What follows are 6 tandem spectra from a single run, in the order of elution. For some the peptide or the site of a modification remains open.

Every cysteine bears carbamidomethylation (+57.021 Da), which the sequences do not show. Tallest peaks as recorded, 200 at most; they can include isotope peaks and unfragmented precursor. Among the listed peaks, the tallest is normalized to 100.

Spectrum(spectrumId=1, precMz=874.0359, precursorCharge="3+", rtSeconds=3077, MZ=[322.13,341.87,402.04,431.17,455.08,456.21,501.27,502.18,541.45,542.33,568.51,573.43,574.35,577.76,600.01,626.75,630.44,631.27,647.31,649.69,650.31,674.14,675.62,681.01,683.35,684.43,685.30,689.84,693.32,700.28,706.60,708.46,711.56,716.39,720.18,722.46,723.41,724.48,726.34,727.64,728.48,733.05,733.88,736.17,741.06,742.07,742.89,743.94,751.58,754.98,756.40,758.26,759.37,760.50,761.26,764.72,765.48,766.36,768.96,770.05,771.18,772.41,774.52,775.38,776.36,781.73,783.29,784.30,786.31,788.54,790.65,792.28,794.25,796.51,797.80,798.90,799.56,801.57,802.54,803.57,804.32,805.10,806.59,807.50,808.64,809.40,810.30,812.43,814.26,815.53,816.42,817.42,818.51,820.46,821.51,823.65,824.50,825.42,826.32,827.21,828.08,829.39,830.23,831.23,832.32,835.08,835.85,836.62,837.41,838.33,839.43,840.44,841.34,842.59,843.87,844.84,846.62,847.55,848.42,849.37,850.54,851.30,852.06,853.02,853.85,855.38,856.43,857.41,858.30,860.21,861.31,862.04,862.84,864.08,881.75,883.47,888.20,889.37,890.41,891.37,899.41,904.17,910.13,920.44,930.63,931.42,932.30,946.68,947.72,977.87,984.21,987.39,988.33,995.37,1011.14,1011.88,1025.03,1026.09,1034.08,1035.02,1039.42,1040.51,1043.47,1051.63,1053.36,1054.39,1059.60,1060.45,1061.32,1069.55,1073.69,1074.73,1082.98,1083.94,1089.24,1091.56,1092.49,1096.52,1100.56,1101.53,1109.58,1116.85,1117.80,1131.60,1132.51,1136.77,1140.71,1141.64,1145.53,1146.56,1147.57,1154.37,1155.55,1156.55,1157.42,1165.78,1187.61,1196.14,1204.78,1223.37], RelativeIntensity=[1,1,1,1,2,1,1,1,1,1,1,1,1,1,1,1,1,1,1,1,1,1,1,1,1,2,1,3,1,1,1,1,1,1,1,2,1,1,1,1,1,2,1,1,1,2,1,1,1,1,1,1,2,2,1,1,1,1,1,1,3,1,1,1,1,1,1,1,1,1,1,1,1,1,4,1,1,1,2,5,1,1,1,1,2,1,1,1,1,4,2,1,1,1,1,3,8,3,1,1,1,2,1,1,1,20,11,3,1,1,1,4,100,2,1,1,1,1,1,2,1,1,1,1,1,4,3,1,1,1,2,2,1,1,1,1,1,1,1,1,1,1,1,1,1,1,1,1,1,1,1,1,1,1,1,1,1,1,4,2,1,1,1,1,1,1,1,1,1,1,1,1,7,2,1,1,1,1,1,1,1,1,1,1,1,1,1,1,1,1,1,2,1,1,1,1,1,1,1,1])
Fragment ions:
  855.38 y15++
  1082.98 y20++
  722.46 y20+++
  455.08 b4
  1034.08 y20-H3PO4++
  841.34 parent-H3PO4+++
  456.21 b4 isotope
First choice: LPEN(deam)GGNRAEDSS(ph)EGHEEEVLGGR isolated at M+1, probability 65% or anything else, probability 35%

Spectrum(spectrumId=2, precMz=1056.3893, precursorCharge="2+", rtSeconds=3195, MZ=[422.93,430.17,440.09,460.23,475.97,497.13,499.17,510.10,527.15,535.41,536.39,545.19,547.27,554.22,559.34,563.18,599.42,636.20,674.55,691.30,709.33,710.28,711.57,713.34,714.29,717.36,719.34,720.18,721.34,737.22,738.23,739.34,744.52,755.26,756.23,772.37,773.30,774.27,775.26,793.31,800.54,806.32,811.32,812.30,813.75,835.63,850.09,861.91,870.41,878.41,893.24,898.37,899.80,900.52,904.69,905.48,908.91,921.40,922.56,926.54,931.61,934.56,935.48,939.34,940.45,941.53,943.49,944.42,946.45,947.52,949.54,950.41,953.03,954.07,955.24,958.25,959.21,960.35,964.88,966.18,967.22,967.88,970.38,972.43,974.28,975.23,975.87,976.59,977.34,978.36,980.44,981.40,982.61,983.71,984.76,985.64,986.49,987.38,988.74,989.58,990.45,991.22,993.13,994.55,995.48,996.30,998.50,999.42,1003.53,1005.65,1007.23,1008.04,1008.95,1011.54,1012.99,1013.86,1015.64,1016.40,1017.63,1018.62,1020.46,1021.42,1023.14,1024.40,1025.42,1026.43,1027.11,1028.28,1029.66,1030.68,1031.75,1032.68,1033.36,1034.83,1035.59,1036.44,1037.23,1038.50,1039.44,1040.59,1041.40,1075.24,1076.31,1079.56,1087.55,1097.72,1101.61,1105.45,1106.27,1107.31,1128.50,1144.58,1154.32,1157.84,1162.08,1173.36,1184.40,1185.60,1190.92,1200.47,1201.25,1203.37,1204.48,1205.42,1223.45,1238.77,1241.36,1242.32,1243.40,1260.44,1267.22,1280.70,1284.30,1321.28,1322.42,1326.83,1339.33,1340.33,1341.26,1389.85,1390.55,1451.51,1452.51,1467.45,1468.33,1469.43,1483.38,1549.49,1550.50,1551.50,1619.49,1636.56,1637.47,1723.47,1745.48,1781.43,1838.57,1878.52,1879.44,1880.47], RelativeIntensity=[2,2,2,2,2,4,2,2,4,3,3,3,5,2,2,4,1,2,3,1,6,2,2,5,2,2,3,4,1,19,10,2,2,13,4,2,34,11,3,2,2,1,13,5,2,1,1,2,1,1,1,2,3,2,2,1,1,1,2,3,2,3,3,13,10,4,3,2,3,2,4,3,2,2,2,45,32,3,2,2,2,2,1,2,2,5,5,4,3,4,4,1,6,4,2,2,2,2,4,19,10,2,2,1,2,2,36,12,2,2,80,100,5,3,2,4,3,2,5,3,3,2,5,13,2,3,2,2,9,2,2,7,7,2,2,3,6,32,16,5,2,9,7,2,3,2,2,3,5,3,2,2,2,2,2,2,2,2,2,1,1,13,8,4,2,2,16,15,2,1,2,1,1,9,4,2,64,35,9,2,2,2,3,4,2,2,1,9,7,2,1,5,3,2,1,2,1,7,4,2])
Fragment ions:
  547.27 y5
  811.32 y7
  978.36 y8
  1075.24 y9
  1339.33 y11
  1452.51 y12
  1549.49 y13
  1636.56 y14
  1723.47 y15
  563.18 b6
  773.30 b8
  1037.23 b10
  1878.52 b17
  713.34 y7-H3PO4
  977.34 y9-H3PO4
  1241.36 y11-H3PO4
  1321.28 y11-H2O
  1451.51 y13-H3PO4
  545.19 b6-H2O
  755.26 b8-H2O
  939.34 b10-H3PO4
  1036.44 b11-H3PO4
  1203.37 b12-H3PO4
  1467.45 b14-H3PO4
  1007.23 parent-H3PO4++
  756.23 b8-H2O isotope
  774.27 b8 isotope
  812.30 y7 isotope
  940.45 b10-H3PO4 isotope
  1076.31 y9 isotope
  1204.48 b12-H3PO4 isotope
  1340.33 y11 isotope
  1468.33 b14-H3PO4 isotope
  1550.50 y13 isotope
  1637.47 y14 isotope
  1879.44 b17 isotope
First choice: M(ox)GPSSSPIPS(ph)PS(ph)PS(ph)PTDSK, probability 90% or M(ox)GPSSSPIPS(ph)PS(ph)PSPTDS(ph)K, probability 10%
Too few site-determining ions to place the modification firmly.
PTMs: oxidation on M1, phosphorylation on S10, phosphorylation on S12 and phosphorylation on S14
Residues the ladder does not order: M1-S4, P9-S10, P13-S14, P15-D17, S18-K19

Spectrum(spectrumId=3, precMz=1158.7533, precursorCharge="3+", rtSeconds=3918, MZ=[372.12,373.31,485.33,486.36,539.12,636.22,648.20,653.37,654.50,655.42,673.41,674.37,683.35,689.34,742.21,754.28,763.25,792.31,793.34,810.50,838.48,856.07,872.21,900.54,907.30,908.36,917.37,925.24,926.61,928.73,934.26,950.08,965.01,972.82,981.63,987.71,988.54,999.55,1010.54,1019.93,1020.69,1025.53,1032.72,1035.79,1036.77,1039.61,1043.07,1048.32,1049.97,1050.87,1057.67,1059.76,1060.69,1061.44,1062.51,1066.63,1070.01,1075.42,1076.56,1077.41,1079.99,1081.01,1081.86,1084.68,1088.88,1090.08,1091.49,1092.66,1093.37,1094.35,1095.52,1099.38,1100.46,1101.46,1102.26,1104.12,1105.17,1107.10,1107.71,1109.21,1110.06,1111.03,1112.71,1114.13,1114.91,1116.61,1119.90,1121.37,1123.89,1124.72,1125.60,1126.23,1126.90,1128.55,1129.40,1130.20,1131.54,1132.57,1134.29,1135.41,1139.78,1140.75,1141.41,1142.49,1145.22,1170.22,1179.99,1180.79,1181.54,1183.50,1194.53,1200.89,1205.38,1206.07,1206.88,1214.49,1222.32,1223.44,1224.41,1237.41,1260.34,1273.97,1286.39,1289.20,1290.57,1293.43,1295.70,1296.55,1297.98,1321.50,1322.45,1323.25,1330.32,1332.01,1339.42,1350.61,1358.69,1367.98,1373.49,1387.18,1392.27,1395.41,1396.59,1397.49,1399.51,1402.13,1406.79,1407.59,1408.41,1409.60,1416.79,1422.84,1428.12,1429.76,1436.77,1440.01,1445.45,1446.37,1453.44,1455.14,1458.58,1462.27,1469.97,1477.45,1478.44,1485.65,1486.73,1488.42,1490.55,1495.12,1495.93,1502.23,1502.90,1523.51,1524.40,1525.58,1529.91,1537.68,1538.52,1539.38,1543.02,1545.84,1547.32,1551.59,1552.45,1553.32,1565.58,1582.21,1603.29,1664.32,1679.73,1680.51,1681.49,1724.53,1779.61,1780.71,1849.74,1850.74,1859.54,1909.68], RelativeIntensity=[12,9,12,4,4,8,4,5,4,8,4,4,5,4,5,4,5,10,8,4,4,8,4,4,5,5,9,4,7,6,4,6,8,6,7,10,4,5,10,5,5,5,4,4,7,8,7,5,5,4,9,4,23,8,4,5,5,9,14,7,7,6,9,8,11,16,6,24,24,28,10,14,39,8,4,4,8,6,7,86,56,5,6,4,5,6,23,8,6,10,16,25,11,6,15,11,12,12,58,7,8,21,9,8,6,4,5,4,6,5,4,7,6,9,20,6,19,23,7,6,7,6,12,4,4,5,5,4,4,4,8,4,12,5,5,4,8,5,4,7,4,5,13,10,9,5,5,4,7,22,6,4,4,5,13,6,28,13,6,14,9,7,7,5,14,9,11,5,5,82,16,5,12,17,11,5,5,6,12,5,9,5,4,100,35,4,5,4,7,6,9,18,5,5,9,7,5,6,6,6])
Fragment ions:
  372.12 y3
  485.33 y4
  683.35 y6
  1076.56 y18++
  1206.88 y20++
  689.34 b6
  1322.45 b11
  1409.60 b12
  1538.52 b13
  1495.12 b25++
  1551.59 b26++
  1124.72 b19-H3PO4++
  1502.90 b26-H3PO4++
  1436.77 y24++ or b24-H2O++
  486.36 y4 isotope
  1323.25 b11 isotope
  1539.38 b13 isotope
First choice: EVEEDSEDEEMSEDEDDS(ph)S(ph)GEEEVVIPQK isolated at M+1, probability 30% or EVEEDSEDEEMS(ph)EDEDDSS(ph)GEEEVVIPQK isolated at M+1, probability 15% or EVEEDSEDEEMS(ph)EDEDDS(ph)SGEEEVVIPQK isolated at M+1, probability 15% or EVEEDS(ph)EDEEMS(ph)EDEDDSSGEEEVVIPQK isolated at M+1, probability 10% or anything else, probability 30%
Too few site-determining ions to place the modification firmly.

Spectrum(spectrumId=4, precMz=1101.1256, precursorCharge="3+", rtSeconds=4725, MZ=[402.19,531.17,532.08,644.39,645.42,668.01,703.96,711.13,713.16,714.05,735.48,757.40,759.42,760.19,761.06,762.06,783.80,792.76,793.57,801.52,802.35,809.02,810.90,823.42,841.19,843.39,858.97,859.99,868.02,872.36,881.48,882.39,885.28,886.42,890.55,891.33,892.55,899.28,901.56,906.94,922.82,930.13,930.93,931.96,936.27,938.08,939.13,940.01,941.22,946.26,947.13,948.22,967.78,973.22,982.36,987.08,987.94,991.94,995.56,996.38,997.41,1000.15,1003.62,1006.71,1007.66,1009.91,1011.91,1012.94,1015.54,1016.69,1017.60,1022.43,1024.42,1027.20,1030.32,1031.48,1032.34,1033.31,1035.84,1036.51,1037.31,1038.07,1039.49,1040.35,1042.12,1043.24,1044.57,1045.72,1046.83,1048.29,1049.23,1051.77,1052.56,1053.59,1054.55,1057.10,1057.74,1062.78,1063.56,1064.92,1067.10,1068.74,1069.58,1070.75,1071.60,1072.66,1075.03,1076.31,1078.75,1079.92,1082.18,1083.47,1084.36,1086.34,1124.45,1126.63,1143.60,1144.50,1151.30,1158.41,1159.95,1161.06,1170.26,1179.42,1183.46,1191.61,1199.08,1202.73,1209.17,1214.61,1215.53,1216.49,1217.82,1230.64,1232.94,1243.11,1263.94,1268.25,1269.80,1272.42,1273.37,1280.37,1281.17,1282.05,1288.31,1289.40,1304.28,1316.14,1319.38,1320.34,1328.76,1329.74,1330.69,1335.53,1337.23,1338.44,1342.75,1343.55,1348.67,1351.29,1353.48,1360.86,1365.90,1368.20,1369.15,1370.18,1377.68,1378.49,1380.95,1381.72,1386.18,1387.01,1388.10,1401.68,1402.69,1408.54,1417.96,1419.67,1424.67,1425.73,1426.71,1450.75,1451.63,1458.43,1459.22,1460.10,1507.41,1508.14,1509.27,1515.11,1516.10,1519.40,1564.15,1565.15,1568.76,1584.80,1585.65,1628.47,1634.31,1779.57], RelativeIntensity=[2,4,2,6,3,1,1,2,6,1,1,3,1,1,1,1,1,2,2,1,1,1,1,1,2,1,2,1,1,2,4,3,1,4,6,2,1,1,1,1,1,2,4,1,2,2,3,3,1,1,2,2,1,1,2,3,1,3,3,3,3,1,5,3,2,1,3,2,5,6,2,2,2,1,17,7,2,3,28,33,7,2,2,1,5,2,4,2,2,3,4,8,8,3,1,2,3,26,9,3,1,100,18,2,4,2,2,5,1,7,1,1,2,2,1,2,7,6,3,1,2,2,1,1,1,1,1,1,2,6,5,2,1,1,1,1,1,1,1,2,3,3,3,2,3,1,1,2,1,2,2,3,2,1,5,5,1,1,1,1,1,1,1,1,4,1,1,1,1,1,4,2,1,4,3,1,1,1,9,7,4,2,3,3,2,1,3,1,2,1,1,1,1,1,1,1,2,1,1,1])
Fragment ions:
  402.19 y3
  644.39 y5
  757.40 y6
  886.42 y7
  1015.54 y8
  1143.60 y9
  1214.61 y10
  1424.67 y12
  1451.63 y23++
  1079.92 b18++
  1386.18 b23++
  890.55 b15-H3PO4++
  995.56 b17-H3PO4++
  1337.23 b23-H3PO4++
  1401.68 b24-H3PO4++
  1035.84 b17-NH3++ or b17-H2O++
  1068.74 parent-H3PO4+++
  645.42 y5 isotope
  1215.53 y10 isotope
  1425.73 y12 isotope
First choice: SVVNS(ph)PHHS(ph)TQS(ph)DTCPLAQEEILEINR, probability 30% or SVVNS(ph)PHHST(ph)QS(ph)DTCPLAQEEILEINR, probability 15% or SVVNS(ph)PHHS(ph)TQSDT(ph)CPLAQEEILEINR, probability 10% or SVVNS(ph)PHHSTQS(ph)DT(ph)CPLAQEEILEINR, probability 10% or anything else, probability 35%
Too few site-determining ions to place the modification firmly.

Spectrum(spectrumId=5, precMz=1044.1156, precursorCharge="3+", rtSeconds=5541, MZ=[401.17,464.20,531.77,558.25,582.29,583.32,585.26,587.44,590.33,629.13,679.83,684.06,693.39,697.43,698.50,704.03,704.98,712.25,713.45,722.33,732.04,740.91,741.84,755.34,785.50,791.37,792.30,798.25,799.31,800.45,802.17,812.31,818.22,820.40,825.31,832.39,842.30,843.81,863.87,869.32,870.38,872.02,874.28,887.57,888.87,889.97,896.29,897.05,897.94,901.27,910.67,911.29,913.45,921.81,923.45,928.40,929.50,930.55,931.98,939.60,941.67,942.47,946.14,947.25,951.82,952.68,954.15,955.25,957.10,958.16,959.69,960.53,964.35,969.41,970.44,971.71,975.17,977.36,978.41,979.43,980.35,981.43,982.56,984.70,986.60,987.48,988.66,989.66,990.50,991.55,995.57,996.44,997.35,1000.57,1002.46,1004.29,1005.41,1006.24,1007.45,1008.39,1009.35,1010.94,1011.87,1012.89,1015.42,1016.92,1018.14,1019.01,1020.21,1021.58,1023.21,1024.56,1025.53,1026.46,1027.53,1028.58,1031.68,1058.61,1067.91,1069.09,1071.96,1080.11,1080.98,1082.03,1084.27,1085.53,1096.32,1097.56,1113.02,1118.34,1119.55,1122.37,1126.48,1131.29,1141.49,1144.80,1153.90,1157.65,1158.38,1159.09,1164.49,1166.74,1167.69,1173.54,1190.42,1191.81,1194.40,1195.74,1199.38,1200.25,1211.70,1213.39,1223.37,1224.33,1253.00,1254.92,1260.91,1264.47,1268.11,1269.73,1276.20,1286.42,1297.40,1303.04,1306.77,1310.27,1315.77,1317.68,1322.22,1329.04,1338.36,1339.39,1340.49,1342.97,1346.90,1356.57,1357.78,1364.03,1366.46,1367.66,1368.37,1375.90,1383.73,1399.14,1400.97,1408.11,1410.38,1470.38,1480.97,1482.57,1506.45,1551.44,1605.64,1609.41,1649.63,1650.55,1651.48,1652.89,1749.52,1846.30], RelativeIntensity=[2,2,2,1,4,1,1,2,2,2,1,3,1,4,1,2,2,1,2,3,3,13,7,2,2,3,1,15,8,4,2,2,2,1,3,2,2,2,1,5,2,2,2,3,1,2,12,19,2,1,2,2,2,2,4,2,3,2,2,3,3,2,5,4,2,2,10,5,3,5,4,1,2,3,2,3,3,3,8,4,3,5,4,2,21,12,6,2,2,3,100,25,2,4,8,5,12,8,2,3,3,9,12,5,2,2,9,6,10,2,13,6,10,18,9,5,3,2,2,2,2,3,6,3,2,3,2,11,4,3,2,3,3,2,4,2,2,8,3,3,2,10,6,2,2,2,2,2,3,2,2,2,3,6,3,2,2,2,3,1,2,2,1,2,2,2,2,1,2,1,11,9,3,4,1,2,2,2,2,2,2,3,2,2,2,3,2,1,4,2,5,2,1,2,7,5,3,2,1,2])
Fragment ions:
  798.25 y6
  869.32 y7
  740.91 y13++
  896.29 y16++
  954.15 y17++
  1018.14 y18++
  1223.37 b11
  1338.36 b12
  1649.63 b15
  1166.74 b22++
  995.57 b19-H3PO4++
  1157.65 b22-H2O++
  799.31 y6 isotope
  870.38 y7 isotope
  1339.39 b12 isotope
  1650.55 b15 isotope
First choice: S(ph)PVDESGDEVQDPDVPVENATAPFFEMK isolated at M+1, probability 70% or SPVDES(ph)GDEVQDPDVPVENATAPFFEMK isolated at M+1, probability 10% or S(ph)PVDESGDEVQ(deam)DPDVPVENATAPFFEMK, probability 5%

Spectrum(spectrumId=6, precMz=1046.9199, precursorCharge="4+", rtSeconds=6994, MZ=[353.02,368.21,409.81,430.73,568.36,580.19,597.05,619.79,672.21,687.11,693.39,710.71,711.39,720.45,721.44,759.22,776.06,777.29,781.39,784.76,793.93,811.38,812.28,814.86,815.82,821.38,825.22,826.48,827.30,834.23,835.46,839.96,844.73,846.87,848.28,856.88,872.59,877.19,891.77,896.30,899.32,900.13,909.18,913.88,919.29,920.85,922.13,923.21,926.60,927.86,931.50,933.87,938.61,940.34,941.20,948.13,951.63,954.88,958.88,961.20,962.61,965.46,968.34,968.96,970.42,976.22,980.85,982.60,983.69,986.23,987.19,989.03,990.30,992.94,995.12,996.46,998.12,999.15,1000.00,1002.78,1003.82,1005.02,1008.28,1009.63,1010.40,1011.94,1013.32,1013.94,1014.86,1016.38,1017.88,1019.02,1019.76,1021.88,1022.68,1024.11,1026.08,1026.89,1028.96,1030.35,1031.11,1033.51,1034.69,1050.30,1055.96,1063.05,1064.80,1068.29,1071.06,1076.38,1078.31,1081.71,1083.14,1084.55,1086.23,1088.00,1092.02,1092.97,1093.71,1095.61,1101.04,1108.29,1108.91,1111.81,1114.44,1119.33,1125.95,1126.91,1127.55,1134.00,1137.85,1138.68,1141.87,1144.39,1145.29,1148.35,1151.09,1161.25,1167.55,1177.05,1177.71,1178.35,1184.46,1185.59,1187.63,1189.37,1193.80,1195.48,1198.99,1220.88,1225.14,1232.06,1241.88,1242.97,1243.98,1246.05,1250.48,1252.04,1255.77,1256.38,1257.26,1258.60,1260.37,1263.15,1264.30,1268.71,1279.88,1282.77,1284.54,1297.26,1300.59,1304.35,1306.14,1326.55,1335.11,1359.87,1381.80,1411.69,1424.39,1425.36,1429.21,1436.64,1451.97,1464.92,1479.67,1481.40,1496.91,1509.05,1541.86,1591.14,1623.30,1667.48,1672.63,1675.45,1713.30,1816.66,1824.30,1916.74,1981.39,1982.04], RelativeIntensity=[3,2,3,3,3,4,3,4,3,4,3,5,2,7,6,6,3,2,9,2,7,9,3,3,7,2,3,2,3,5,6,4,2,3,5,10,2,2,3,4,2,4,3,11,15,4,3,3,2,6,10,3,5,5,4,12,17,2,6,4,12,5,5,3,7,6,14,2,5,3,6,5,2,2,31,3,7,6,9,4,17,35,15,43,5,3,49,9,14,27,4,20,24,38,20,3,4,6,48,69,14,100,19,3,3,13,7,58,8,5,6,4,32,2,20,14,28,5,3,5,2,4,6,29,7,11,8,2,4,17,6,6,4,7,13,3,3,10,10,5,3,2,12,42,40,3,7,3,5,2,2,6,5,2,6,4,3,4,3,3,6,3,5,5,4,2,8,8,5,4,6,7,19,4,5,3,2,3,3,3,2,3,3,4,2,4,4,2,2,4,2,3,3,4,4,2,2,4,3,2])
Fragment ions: no assignments
First choice: none found

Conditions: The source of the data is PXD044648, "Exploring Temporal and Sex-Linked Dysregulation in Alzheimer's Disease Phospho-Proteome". Biological source: Mus musculus. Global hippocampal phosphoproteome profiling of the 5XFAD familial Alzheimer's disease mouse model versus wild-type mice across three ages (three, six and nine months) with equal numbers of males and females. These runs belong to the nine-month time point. Sample conditions: material: hippocampus; time: 9 months of age; extract: TiO2-enriched phosphopeptides. The peptides come from proteins digested with trypsin. For these measurements the instrument was LTQ Orbitrap Elite and fragmentation was done by CID. Fragment masses are of low resolution, good to about 0.5 m/z.